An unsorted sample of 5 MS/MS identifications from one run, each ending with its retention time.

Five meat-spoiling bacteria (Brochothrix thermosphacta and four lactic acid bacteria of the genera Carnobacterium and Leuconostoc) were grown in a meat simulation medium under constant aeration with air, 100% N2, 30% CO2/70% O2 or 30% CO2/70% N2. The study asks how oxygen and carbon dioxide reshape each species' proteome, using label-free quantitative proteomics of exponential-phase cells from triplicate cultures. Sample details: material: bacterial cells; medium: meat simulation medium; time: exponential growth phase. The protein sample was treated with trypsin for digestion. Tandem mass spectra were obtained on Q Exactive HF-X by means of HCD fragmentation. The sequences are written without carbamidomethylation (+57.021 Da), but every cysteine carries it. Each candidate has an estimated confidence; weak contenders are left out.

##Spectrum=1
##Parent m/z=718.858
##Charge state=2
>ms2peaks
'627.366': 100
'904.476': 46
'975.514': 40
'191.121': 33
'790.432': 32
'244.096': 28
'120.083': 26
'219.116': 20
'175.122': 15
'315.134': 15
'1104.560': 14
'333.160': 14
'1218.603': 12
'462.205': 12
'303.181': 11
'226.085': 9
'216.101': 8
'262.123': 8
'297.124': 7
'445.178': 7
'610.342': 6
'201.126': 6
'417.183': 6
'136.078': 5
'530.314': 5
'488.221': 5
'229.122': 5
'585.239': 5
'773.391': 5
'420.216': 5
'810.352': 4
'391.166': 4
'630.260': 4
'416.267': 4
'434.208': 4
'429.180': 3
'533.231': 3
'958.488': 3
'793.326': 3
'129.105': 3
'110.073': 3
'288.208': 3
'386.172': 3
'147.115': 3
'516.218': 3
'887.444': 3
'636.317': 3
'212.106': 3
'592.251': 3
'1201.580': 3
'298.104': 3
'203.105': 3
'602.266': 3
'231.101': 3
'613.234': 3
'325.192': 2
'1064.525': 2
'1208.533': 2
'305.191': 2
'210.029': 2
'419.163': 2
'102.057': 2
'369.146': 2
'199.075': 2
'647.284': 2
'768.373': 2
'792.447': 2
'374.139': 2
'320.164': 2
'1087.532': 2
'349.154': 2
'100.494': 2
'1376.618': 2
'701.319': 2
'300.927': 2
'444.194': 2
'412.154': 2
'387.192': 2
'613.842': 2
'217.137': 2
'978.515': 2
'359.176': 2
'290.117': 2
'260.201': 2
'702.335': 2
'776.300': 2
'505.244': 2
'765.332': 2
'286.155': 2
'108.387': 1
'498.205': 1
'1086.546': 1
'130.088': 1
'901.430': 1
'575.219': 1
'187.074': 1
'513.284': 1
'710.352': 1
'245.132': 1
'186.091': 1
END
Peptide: AFNEANYPNLQR
How sure: very high, 99%
Peak labels:
- y5+, 627.366
- y7+, 904.476
- y8+, 975.514
- a2+, 191.121
- y6+, 790.432
- int NE, 244.096
- imm(F), 120.083
- b2+, 219.116
- y1+, 175.122
- int NEA, 315.134
- y9+, 1104.560
- b3+, 333.160
- y10+, 1218.603
- b4+, 462.205
- y2+, 303.181
- int NE-H2O, 226.085
- int NE-CO, 216.101
- int FN, 262.123
- int NEA-H2O, 297.124
- b4-NH3+, 445.178
- y5-NH3+, 610.342
- imm(Y), 136.078
- y4+, 530.314
- b7+, 810.352
- int FNE, 391.166
- b6-NH3+, 630.260
- y3+, 416.267
- a4+, 434.208
- int NEAN, 429.180
- y8-NH3+, 958.488
- b7-NH3+, 793.326
- b5-NH3+, 516.218
- y7-NH3+, 887.444
- int PN, 212.106
- y10-NH3+, 1201.580
- int PNL, 325.192
- imm(E), 102.057
- b6+, 647.284
- y9-NH3+, 1087.532
- int ANY, 349.154
- b4-H2O+, 444.194
- y2-NH3+, 286.155
- y9-H2O+, 1086.546
- y4-NH3+, 513.284
- precursor-NH3++, 710.352
- int AN, 186.091
RT (min): 39.8

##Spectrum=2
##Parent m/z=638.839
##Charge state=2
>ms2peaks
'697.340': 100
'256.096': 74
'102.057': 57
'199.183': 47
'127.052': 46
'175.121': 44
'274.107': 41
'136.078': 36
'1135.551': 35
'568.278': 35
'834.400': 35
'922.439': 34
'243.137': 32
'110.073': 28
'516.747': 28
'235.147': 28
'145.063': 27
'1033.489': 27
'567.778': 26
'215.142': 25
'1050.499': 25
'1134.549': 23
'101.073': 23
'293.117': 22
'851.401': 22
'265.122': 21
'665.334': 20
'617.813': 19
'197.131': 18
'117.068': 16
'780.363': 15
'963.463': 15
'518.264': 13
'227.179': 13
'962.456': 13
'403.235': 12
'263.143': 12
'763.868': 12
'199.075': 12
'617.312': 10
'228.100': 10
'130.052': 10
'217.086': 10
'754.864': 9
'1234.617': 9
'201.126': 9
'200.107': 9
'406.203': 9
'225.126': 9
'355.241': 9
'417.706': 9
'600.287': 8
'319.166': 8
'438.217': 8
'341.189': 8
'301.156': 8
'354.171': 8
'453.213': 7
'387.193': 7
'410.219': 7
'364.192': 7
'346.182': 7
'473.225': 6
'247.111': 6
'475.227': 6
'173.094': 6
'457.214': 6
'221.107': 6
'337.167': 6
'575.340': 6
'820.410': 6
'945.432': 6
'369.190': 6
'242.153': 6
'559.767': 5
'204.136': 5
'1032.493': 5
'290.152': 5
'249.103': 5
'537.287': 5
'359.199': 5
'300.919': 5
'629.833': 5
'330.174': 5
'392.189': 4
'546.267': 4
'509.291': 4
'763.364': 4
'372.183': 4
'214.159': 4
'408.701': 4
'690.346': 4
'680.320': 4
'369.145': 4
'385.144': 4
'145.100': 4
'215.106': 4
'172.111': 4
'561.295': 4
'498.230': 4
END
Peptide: LIQAADFDVER
How sure: very high, 99%
Peak labels:
- imm(E), 102.057
- a2+, 199.183
- y1+, 175.121
- y8+, 922.439
- y9-H2O++, 516.747
- y9+, 1050.499
- imm(Q), 101.073
- y7+, 851.401
- y5+, 665.334
- y6+, 780.363
- y4+, 518.264
- b2+, 227.179
- y3+, 403.235
- b3+, 355.241
- y8-NH3++, 453.213
- y9-H2O+, 1032.493
- precursor-H2O++, 629.833
Probable second peptide in the scan: GSELEYVTAQHPFYDR, charge 3, m/z 637.98; its peaks: b2+ 145.063, b3+ 274.107, y2+ 290.152, b4+ 387.193, y4+ 600.287, y5+ 697.340, y6+ 834.400, y7+ 962.456, y9+ 1134.549
RT (min): 46.1

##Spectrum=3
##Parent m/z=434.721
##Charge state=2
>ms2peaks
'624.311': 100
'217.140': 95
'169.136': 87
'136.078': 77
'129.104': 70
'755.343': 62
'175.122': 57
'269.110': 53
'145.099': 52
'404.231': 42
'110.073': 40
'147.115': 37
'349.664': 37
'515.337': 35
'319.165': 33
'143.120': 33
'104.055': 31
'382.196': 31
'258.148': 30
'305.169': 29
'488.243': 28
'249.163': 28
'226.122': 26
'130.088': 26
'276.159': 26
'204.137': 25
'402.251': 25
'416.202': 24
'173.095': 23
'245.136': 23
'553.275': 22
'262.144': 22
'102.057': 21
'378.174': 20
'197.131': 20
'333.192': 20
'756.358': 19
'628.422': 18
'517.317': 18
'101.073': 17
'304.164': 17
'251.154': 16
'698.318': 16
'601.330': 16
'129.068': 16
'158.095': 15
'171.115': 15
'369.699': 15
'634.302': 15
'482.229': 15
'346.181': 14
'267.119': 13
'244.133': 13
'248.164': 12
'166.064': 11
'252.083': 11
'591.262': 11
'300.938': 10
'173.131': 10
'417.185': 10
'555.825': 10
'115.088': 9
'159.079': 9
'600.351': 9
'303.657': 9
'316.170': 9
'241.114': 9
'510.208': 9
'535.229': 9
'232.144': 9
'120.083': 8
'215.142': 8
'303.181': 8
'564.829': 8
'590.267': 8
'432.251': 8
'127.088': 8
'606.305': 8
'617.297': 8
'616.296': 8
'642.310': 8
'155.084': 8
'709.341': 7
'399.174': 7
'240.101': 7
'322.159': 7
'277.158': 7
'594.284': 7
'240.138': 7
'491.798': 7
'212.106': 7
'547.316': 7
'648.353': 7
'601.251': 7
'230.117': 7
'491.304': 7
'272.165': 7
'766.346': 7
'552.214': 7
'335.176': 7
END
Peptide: LMAAGYDK
How sure: very high, 99%
Peak labels:
- y6+, 624.311
- a2+, 217.140
- imm(Y), 136.078
- y1-H2O+, 129.104
- y7+, 755.343
- y1+, 147.115
- imm(M), 104.055
- y1-NH3+, 130.088
- b2+, 245.136
- y5+, 553.275
- y2+, 262.144
- y7++, 378.174
- y4+, 482.229
- y2-H2O+, 244.133
- y6-H2O++, 303.657
- b3+, 316.170
- y6-H2O+, 606.305
RT (min): 30.4

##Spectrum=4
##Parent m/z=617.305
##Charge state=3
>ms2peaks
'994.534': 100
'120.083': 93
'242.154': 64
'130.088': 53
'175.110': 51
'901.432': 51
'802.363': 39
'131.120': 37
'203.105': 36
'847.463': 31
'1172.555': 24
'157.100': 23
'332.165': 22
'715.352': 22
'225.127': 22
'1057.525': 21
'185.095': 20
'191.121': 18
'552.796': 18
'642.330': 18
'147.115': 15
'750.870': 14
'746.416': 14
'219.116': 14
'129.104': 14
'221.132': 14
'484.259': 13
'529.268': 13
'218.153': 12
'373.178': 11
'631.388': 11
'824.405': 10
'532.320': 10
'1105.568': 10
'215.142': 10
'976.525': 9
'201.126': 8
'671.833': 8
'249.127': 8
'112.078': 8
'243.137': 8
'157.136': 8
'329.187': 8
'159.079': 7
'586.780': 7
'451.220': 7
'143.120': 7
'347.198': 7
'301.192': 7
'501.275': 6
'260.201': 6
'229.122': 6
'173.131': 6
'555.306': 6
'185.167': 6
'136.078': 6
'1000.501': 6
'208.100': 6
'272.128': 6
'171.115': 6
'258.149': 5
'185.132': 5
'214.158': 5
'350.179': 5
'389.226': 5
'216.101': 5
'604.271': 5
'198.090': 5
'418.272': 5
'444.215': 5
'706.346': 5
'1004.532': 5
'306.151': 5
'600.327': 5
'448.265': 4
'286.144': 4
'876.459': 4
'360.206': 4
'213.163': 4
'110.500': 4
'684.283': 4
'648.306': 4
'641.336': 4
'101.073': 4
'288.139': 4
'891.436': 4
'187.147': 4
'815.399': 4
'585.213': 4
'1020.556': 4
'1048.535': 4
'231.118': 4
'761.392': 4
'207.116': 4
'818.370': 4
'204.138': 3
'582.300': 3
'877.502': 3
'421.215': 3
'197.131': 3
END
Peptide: TTFASGLDGVVCSAHEAK
How sure: very high, 99%
Peak labels:
- imm(F), 120.083
- y1-NH3+, 130.088
- a2+, 175.110
- y8+, 901.432
- y7+, 802.363
- b2+, 203.105
- y11+, 1172.555
- int GV, 157.100
- b3-H2O+, 332.165
- y14++, 715.352
- y10+, 1057.525
- b2-H2O+, 185.095
- int FA-CO, 191.121
- y6+, 642.330
- y1+, 147.115
- y15++, 750.870
- int FA, 219.116
- y1-H2O+, 129.104
- int TF-CO, 221.132
- y4+, 484.259
- y10++, 529.268
- y2+, 218.153
- int SGLD, 373.178
- y16++, 824.405
- y2-NH3+, 201.126
- y13++, 671.833
- int TF, 249.127
- y3-H2O+, 329.187
- int AS, 159.079
- y11++, 586.780
- y8++, 451.220
- int GL-CO, 143.120
- y3+, 347.198
- int LD, 229.122
- y9+, 1000.501
- int DGV, 272.128
- int GL, 171.115
- int SGL, 258.149
- b3+, 350.179
- int ASG, 216.101
- int ASG-H2O, 198.090
- y14-H2O++, 706.346
- int FAS, 306.151
- int GLD, 286.144
- int FAS-H2O, 288.139
- y16-H2O++, 815.399
- int TF-H2O, 231.118
- b4+, 421.215
RT (min): 44.5

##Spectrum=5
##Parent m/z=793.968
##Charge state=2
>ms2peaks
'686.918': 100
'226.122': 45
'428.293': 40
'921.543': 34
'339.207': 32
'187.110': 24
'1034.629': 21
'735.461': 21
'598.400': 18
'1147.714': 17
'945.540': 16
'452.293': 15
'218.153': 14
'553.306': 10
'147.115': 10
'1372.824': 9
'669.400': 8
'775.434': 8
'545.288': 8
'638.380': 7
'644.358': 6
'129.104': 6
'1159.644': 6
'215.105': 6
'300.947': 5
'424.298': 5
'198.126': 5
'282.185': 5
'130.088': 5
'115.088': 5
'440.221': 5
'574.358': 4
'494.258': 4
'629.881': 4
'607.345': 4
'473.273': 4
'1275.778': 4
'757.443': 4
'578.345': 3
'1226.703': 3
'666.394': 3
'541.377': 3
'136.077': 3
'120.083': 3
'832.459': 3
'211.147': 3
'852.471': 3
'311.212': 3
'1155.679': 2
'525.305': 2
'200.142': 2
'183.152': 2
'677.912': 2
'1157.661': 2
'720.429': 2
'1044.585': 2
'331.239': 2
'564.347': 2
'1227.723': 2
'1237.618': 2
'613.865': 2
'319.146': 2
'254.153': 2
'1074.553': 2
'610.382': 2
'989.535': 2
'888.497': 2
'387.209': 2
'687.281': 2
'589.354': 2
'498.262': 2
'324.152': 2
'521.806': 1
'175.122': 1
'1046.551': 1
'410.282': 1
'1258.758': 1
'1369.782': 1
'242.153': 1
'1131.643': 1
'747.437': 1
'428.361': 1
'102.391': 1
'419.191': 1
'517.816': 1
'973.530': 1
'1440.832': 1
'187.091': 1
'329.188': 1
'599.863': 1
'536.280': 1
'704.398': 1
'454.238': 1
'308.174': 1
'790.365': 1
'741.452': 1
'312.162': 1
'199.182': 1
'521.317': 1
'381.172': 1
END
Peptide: DVPQLIWHGLPLAK
How sure: very high, 99%
Peak labels:
- y12++, 686.918
- int PQ, 226.122
- y4+, 428.293
- y8+, 921.543
- int PQL, 339.207
- a2+, 187.110
- y9+, 1034.629
- y7+, 735.461
- y6+, 598.400
- y10+, 1147.714
- int PQLI, 452.293
- y2+, 218.153
- b5+, 553.306
- y1+, 147.115
- y12+, 1372.824
- int PQLIWH, 775.434
- int PQLIW, 638.380
- y1-H2O+, 129.104
- b10+, 1159.644
- b2+, 215.105
- int PQ-CO, 198.126
- int PLA, 282.185
- y1-NH3+, 130.088
- b4+, 440.221
- y10++, 574.358
- int IWHG, 494.258
- y11-NH3++, 629.881
- y11+, 1275.778
- b6+, 666.394
- y5+, 541.377
- int LP, 211.147
- b7+, 852.471
- y2-H2O+, 200.142
- int LP-CO, 183.152
- y3+, 331.239
- b8+, 989.535
- int WH, 324.152
- b9+, 1046.551
- y4-H2O+, 410.282
- y11-NH3+, 1258.758
- b12+, 1369.782
- int QL, 242.153
- a10+, 1131.643
- y9++, 517.816
- b13+, 1440.832
- b5-NH3+, 536.280
- int HGL, 308.174
- b3+, 312.162
- int WHG, 381.172
RT (min): 58.5